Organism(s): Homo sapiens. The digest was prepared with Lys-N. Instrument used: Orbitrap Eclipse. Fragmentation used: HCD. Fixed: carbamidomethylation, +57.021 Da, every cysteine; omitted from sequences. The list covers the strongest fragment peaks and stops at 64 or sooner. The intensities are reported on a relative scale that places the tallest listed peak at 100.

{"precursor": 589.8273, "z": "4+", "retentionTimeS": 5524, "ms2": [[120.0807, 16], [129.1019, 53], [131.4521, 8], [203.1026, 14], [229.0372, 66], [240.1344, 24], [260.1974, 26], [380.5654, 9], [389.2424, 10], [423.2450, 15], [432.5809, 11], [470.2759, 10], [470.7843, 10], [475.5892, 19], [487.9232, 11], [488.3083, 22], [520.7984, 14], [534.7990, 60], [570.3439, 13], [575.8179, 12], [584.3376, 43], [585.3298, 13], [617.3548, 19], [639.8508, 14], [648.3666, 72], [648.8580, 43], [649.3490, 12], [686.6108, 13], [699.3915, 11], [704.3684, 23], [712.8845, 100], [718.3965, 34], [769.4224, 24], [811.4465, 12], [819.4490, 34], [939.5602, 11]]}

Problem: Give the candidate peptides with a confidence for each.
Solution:
  KYQRLLHEVQELTTEVEKI [99%]

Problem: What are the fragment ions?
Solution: {"internal TT": 203.1026, "y2": 260.1974, "y3": 389.2424, "b10+++": 432.5809, "b7++": 470.2759, "b11+++": 475.5892, "y4": 488.3083, "b8++": 534.7990, "b9-NH3++": 575.8179, "b9++": 584.3376, "p-H2O++++": 585.3298, "y5": 617.3548, "b10-NH3++": 639.8508, "b10++": 648.3666, "b11-NH3++": 704.3684, "b11++": 712.8845, "y6": 718.3965, "b12++": 769.4224, "b13-NH3++": 811.4465, "y7": 819.4490, "b7": 939.5602}